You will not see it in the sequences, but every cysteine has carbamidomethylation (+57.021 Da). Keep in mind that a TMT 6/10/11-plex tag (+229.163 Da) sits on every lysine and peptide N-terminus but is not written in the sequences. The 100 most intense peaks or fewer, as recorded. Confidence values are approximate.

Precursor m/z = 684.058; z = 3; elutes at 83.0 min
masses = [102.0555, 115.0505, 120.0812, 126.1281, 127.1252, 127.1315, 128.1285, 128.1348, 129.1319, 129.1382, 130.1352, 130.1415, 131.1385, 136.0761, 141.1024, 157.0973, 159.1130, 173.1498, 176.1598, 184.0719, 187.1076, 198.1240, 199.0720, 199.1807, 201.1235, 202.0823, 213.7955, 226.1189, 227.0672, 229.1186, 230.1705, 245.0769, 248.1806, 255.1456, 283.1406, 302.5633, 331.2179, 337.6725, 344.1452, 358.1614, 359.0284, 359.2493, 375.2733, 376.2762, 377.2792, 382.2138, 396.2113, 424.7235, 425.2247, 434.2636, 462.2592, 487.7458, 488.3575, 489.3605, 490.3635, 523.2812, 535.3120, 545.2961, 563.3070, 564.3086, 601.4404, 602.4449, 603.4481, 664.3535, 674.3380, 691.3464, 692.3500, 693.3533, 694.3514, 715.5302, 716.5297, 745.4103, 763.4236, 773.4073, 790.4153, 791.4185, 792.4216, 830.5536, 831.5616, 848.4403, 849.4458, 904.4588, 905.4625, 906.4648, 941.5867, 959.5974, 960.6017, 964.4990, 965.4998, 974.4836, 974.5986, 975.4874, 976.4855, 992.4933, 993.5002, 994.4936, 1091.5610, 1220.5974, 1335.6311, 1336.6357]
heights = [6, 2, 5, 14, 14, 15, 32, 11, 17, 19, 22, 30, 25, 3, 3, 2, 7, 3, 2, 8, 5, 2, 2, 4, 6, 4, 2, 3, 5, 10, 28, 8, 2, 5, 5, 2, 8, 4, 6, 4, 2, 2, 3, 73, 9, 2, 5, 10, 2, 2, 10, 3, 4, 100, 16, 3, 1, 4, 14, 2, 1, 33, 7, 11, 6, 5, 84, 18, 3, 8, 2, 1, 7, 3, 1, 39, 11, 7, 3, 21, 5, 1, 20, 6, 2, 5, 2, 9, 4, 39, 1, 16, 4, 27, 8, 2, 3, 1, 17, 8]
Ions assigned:
mz,ion
376.28,y(1)
489.36,y(2)
602.44,y(3)
715.53,y(4)
830.55,y(5)
959.60,y(6)
331.22,b(1)
462.26,b(2)
563.31,b(3)
692.35,b(4)
791.42,b(5)
848.44,b(6)
905.46,b(7)
992.49,b(8)
1091.56,b(9)
1220.60,b(10)
1335.63,b(11)
359.25,y(1)-NH3
941.59,y(6)-H2O
545.30,b(3)-H2O
674.34,b(4)-H2O
773.41,b(5)-H2O
974.48,b(8)-H2O
434.26,a(2)
535.31,a(3)
664.35,a(4)
763.42,a(5)
964.50,a(8)
115.05,internal GG
157.10,internal VG
159.11,internal SV-CO
184.07,internal GGS-H2O
187.11,internal SV
201.12,internal EV-CO
202.08,internal GGS
227.07,internal ED-H2O
229.12,internal EV
245.08,internal ED
344.15,internal VED
358.16,internal EDL
102.06,immonium E
230.17,cleaved tag
126.13,reporter ion
127.13,reporter ion
127.13,reporter ion
128.13,reporter ion
128.13,reporter ion
129.13,reporter ion
129.14,reporter ion
130.14,reporter ion
130.14,reporter ion
131.14,reporter ion
377.28,y(1) isotope
490.36,y(2) isotope
564.31,b(3) isotope
603.45,y(3) isotope
693.35,b(4) isotope
694.35,b(4) 2nd isotope
716.53,y(4) isotope
792.42,b(5) isotope
831.56,y(5) isotope
849.45,b(6) isotope
906.46,b(7) isotope
960.60,y(6) isotope
965.50,a(8) isotope
975.49,b(8)-H2O isotope
976.49,b(8)-H2O 2nd isotope
993.50,b(8) isotope
1336.64,b(11) isotope
Top hit: TMTEVGGSVEDLILK, 99%
PTMs: only the fixed ones; Molecular formula: C84[13C]8H158N18[15N]2O29S; Calculated monoisotopic mass: 2049.1433 Da; Share of listed intensity explained: 91%; Backbone bonds with an ion: 14 of 14; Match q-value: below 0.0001; Source protein: Cathepsin D (Ctsd, P18242); Position in protein: 35-49; Taxon: Mus musculus; Observed mass: 2049.152 Da

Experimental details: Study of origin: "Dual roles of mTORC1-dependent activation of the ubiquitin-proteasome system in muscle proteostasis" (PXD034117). Sample from Mus musculus. The digest was prepared with trypsin. These spectra were measured on Q Exactive HF.